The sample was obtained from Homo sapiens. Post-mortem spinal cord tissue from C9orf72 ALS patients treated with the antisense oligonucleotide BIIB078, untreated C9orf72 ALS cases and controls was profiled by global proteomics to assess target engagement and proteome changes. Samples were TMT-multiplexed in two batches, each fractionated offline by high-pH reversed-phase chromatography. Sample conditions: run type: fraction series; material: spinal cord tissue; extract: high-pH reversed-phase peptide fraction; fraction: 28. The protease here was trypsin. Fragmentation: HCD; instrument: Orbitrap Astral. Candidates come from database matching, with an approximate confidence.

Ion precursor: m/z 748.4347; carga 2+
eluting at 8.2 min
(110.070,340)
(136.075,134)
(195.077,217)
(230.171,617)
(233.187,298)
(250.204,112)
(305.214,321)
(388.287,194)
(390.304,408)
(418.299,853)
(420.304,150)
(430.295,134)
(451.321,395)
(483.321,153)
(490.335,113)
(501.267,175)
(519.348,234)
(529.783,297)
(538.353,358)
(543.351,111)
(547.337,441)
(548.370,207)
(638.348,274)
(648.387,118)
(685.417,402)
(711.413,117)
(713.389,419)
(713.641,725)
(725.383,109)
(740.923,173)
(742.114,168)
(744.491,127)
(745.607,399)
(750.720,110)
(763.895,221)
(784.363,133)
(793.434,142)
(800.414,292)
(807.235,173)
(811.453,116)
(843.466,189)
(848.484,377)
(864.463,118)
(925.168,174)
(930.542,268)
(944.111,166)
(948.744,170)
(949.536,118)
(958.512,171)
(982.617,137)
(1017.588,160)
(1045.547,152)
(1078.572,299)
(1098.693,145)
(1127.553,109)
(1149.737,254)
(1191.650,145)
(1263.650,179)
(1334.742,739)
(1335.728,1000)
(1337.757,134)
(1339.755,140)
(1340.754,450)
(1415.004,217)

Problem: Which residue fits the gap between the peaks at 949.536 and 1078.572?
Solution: Observed 129.036, residue mass 129.043, matched to glutamate (E).

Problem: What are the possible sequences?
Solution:
1. (tmtpro)-LEADQSPK(tmtpro) | 0.90

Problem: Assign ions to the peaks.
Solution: 305.21 (whole tag), 390.30 (a1+), 418.30 (b1+), 451.32 (y1+), 519.35 (a2+), 547.34 (b2+), 548.37 (y2+), 843.47 (b5-H2O+), 949.54 (y6+), 1045.55 (b7+), 1078.57 (y7+)

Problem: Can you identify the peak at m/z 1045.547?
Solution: That peak, m/z 1045.547, is b7+: the first 7 residues (LEADQSP), charge 1+.

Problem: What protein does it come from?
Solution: Centromere protein F (CENPF, P49454), residues 816 to 823.